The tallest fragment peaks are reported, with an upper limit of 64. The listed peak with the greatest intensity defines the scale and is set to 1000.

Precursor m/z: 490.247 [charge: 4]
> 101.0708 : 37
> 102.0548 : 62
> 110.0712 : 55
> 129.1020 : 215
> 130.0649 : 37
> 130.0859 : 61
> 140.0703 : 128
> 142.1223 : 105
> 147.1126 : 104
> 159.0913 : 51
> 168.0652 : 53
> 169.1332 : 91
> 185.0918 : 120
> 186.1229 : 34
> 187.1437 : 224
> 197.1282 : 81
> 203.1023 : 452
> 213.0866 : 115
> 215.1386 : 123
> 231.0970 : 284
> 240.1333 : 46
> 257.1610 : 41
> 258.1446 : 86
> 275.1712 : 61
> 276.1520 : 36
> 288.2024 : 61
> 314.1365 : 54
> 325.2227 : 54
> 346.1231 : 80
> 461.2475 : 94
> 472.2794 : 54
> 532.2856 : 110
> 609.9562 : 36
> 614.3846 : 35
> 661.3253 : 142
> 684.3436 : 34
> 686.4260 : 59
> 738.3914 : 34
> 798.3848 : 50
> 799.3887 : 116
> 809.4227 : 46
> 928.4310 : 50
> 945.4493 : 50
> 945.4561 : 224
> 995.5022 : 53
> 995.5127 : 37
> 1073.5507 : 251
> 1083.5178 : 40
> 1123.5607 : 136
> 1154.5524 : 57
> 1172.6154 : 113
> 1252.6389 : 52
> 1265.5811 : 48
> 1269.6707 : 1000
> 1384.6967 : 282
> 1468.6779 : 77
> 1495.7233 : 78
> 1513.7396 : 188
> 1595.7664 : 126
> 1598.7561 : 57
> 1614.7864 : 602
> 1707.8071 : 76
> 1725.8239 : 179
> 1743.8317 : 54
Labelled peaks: 147.11 [y1 +K] | 275.17 [y2 +Q] | 461.25 [y3 +W] | 532.29 [y4 +A] | 661.33 [y5 +E] | 798.38 [y6 +H] | 945.46 [y7 +F] | 1073.55 [y8 +K] | 1172.62 [y9 +V] | 1269.67 [y10 +P] | 1384.70 [y11 +D] | 1513.74 [y12 +E] | 1614.79 [y13 +T] | 1743.83 [y14 +E] | 215.14 [b2 +IT] | 129.10 [y1-H2O] | 130.09 [y1-NH3] | 257.16 [y2-H2O] | 258.14 [y2-NH3] | 928.43 [y7-NH3] | 1252.64 [y10-NH3] | 684.34 [y11-NH3++] | 1495.72 [y12-H2O] | 799.39 [y13-NH3++] | 1725.82 [y14-H2O] | 197.13 [b2-H2O] | 995.50 [b9-H2O] | 187.14 [a2] | 185.09 [int(DP-CO)] | 203.10 [int(TE-CO)] | 213.09 [int(DP)] | 231.10 [int(TE)] | 325.22 [int(PVK)] | 346.12 [int(TED)] | 738.39 [int(PVKFHE)] | 101.07 [immonium Q] | 102.05 [immonium E] | 110.07 [immonium H] | 159.09 [immonium W]
Putative peptide: ITETEDPVKFHEAWQK, confident
Modified residues: none | Formula: C89H132N22O28 | Matched intensity: 79% | Observed mass: 1956.959 Da | Residues whose order the peaks leave open: I1-T2

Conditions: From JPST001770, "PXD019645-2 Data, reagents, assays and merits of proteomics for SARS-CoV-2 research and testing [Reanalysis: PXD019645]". Cleaved with trypsin. Source instrument: Orbitrap Fusion Lumos.